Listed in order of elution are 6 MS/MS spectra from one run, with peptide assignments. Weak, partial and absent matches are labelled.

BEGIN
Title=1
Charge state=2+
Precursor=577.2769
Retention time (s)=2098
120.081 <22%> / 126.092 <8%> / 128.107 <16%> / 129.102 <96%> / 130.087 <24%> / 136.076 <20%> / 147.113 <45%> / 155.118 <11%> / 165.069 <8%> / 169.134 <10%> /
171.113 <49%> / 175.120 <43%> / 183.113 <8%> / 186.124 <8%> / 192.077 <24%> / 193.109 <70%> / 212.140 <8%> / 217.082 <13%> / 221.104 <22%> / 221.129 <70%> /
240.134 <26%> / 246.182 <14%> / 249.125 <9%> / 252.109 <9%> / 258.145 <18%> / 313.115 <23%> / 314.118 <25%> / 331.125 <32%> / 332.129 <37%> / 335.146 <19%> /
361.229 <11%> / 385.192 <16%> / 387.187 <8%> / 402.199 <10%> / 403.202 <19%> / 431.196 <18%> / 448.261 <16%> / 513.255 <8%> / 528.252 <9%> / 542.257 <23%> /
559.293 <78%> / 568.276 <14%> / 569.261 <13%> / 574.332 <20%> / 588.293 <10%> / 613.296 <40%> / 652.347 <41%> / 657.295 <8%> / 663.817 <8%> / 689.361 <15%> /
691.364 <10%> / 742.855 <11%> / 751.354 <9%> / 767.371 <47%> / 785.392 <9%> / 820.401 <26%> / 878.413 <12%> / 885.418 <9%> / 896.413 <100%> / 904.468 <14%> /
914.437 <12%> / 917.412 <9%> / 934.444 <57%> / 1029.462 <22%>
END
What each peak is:
y(1)+	175.120
y(6)+	652.347
y(7)+	767.371
y(8)+	896.413
b(2)+	258.145
b(3)+	387.187
b(2)-H2O+	240.134
prec-H2O++	568.276
imm(Y)	136.076
Ranking:
* [Acetyl]-SKEDGGLSYR (35%)
* anything else (65%)

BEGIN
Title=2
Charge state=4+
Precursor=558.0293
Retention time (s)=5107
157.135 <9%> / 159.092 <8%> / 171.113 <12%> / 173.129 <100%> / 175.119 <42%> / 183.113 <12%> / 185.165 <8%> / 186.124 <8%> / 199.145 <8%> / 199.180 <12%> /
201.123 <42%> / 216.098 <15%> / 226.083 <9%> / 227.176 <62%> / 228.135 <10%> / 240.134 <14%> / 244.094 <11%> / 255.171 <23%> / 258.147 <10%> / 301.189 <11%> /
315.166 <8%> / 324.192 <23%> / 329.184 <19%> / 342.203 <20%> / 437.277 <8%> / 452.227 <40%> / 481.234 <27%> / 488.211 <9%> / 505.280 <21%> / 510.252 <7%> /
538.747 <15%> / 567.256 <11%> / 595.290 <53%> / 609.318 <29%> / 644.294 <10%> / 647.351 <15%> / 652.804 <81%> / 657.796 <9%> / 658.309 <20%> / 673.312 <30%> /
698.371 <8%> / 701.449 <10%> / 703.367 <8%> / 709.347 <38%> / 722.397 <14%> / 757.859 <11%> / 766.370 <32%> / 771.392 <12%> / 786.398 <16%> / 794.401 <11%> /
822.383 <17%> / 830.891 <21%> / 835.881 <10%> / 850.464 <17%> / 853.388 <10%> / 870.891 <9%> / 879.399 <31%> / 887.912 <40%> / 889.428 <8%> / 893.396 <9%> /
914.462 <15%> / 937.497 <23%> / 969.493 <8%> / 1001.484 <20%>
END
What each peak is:
y(1)+	175.119
y(3)+	452.227
y(4)+	567.256
y(7)++	481.234
y(8)++	538.747
y(9)++	595.290
y(10)++	652.804
y(11)++	709.347
y(12)++	766.370
y(13)++	830.891
y(14)++	887.912
b(2)+	255.171
b(3)+	342.203
b(6)+	698.371
y(10)-NH3++	644.294
y(12)-NH3++	757.859
y(13)-NH3++	822.383
y(14)-NH3++	879.399
b(3)-H2O+	324.192
b(4)-H2O+	437.277
b(7)-H2O+	794.401
a(2)+	227.176
internal-SL-CO	173.129
internal-SL-H2O	183.113
internal-SL	201.123
internal-NE-CO	216.098
internal-NE-H2O	226.083
internal-LN	228.135
internal-NE	244.094
internal-SLN	315.166
Ranking:
* [Acetyl]-LVSLNENLDIDRTHDNYR (80%)
* anything else (20%)

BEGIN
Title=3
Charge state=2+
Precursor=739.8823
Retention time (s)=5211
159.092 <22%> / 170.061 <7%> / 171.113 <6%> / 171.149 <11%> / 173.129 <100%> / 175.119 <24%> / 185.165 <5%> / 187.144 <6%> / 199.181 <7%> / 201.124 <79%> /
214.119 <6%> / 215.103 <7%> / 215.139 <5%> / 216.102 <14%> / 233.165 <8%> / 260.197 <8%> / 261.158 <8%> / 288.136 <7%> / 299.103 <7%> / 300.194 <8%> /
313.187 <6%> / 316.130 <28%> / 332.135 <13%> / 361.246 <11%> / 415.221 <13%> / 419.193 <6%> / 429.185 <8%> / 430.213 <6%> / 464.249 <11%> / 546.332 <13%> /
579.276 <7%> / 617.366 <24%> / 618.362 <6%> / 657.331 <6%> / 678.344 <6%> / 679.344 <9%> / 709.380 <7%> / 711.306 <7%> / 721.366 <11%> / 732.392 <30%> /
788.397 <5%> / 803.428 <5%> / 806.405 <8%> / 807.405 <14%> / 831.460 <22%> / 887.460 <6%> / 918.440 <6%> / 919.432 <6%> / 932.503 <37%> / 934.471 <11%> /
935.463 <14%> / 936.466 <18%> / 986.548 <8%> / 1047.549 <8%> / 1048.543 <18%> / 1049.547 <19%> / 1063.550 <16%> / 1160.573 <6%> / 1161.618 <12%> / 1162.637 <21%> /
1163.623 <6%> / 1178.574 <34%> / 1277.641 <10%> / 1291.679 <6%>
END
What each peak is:
y(2)+	260.197
y(3)+	361.246
y(5)+	546.332
y(6)+	617.366
y(7)+	732.392
y(8)+	831.460
y(9)+	932.503
y(10)+	1063.550
y(11)+	1178.574
y(12)+	1277.641
b(2)+	201.124
b(3)+	300.194
b(4)+	415.221
y(11)-H2O+	1160.573
a(2)+	173.129
internal-TL-CO	187.144
internal-VD	215.103
internal-TL	215.139
Ranking:
* SLVDMTVDAGQTLK with an M+1 precursor (99%)
Order not fixed by the main ion series: S1-L2, G10-Q11, L13-K14

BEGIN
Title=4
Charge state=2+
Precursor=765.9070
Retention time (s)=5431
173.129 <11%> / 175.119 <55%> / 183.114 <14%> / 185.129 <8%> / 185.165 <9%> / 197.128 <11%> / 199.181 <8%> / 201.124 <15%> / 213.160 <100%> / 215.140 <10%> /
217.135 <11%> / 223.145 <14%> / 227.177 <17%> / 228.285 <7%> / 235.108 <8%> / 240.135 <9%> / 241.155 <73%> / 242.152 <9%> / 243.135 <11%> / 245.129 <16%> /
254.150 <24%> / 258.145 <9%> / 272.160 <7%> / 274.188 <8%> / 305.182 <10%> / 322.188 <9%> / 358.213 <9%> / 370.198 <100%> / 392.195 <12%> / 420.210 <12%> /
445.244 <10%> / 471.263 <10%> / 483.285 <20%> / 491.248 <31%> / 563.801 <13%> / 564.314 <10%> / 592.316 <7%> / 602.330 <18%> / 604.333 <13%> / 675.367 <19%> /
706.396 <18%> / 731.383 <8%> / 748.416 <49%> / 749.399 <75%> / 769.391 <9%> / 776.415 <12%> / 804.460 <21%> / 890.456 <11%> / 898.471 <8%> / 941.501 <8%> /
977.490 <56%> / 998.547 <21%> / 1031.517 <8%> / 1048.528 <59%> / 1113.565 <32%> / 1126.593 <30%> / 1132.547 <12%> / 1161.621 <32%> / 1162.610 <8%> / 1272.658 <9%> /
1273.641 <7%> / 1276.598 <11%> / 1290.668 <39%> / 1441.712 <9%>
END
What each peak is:
y(3)+	305.182
y(4)+	420.210
y(5)+	491.248
y(6)+	604.333
y(7)+	675.367
y(8)+	776.415
y(9)+	890.456
y(10)+	977.490
y(11)+	1048.528
y(12)+	1161.621
y(13)+	1290.668
b(2)+	241.155
b(3)+	370.198
b(4)+	483.285
y(2)-NH3+	201.124
y(11)-NH3+	1031.517
y(13)-H2O+	1272.658
y(13)-NH3+	1273.641
b(2)-H2O+	223.145
a(2)+	213.160
internal-LA	185.129
internal-EL-CO	215.140
internal-EL	243.135
internal-LAS-H2O	254.150
internal-LAS	272.160
Ranking:
* [Acetyl]-VVELASNTAIADSAK (75%)
* anything else (25%)

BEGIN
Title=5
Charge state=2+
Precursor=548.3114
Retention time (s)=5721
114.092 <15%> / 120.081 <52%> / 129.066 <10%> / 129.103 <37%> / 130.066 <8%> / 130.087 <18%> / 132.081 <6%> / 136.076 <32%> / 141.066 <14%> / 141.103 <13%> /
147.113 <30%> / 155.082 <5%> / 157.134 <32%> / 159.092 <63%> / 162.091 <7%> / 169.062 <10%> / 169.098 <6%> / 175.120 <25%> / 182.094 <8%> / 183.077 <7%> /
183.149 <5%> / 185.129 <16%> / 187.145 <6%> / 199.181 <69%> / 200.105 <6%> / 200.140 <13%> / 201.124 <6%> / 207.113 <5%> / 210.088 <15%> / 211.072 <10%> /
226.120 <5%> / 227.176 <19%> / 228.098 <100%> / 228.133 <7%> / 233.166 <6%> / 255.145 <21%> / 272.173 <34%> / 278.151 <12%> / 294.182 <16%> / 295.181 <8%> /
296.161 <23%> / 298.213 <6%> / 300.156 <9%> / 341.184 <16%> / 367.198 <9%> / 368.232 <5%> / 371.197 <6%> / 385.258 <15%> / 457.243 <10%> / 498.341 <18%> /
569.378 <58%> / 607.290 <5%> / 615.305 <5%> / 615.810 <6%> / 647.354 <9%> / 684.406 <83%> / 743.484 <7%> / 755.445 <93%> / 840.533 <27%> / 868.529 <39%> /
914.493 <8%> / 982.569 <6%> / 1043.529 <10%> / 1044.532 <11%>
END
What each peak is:
y(1)+	175.120
y(2)+	272.173
y(3)+	385.258
y(4)+	498.341
y(5)+	569.378
y(6)+	684.406
y(7)+	755.445
y(8)+	868.529
y(9)+	982.569
b(2)+	228.098
b(3)+	341.184
y(2)-NH3+	255.145
y(3)-NH3+	368.232
b(2)-H2O+	210.088
b(2)-NH3+	211.072
a(2)+	200.105
internal-LA-CO	157.134
internal-LA	185.129
internal-LL-CO	199.181
internal-NL-CO	200.140
internal-LL	227.176
internal-NL	228.133
internal-ALL	298.213
internal-LAD	300.156
internal-LADA	371.197
Ranking:
* [Acetyl]-ANLADALLPR (85%)
* anything else (15%)
Protein: cAMP-dependent protein kinase type II regulatory subunit (100126870, A8WFD8) | Order not fixed by the main ion series: none

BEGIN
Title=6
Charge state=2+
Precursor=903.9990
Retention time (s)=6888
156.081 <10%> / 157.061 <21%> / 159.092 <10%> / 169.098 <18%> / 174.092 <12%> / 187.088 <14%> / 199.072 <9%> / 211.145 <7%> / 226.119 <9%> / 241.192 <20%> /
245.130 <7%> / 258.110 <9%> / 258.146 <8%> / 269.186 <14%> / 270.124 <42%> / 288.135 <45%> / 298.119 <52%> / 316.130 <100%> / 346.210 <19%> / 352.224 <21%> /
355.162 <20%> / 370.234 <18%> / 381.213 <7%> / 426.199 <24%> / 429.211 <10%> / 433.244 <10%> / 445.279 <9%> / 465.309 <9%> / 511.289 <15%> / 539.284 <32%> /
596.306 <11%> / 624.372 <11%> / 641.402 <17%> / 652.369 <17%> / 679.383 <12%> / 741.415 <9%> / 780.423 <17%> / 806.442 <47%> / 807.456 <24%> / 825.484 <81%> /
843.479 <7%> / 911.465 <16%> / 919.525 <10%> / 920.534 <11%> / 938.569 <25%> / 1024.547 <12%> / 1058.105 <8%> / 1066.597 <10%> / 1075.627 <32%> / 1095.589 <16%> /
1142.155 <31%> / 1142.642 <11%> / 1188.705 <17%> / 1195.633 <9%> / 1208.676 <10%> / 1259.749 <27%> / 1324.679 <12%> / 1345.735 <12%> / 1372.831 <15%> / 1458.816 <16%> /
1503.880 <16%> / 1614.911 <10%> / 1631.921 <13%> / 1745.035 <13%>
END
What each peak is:
y(3)+	346.210
y(4)+	433.244
y(5)+	596.306
y(7)+	806.442
y(8)+	919.525
y(9)+	1066.597
y(10)+	1195.633
y(11)+	1324.679
b(2)+	269.186
b(3)+	370.234
b(3)-H2O+	352.224
b(4)-H2O+	465.309
a(2)+	241.192
y(8)+ isotope	920.534
Ranking:
* [Acetyl]-LLTLEEFLPIYSQAK (85%)
* anything else (15%)
Order not fixed by the main ion series: L1-L2, P9-I10, Q13-K15

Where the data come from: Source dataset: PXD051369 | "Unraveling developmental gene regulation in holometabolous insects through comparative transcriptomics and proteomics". Sample origin: Bombyx mori. Sample details: material: whole animal; time: pupa, day 3 post-pupation; stage: pupa. Digestion protease: trypsin. These are HCD spectra acquired on Orbitrap Exploris 480.